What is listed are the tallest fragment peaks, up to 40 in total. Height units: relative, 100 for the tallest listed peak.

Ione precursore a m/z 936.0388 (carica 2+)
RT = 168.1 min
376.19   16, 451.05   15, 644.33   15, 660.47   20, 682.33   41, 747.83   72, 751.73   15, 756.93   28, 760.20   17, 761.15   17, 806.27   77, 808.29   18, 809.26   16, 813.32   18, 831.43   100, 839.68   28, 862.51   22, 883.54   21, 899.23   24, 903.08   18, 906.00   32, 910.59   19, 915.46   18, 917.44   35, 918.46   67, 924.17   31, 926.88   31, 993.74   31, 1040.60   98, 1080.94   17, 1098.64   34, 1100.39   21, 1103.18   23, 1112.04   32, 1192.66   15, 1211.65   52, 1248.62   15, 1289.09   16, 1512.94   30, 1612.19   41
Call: (+229.16)-GVASDTAPGLITSIVQL
Posterior probability: 90%
PTMs: a TMT 6/10/11-plex tag on the N-terminus
Chemical formula: C80[13C]4H144N19[15N]O27
Calculated mass: 1870.0614 Da
Bond coverage: 6 of 16
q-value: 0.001
Organism: Paratrimastix pyriformis
Order taken from the database: G1-T6, P8-L10, T12-I14, Q16-L17
Interpreted peaks: 660.47 (y6), 1040.60 (y10), 1112.04 (y11), 760.20 (b6), 831.43 (b7), 1098.64 (b10), 1211.65 (b11), 1512.94 (b14), 1612.19 (b15), 813.32 (b7-H2O), 910.59 (b8-H2O), 926.88 (parent-H2O++)

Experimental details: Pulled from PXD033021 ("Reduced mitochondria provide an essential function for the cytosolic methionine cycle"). Taxon: Paratrimastix pyriformis. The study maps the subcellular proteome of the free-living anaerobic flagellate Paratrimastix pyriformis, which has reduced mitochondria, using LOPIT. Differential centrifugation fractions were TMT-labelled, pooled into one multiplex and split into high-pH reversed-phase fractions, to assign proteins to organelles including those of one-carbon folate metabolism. Experimental condition: material: cells; tmt channels: differential centrifugation subcellular fractions (LOPIT). Protein cleavage by trypsin. Spectra were acquired by CID fragmentation; the instrument was Orbitrap Fusion. Expect fragment mass errors of up to 0.5 m/z.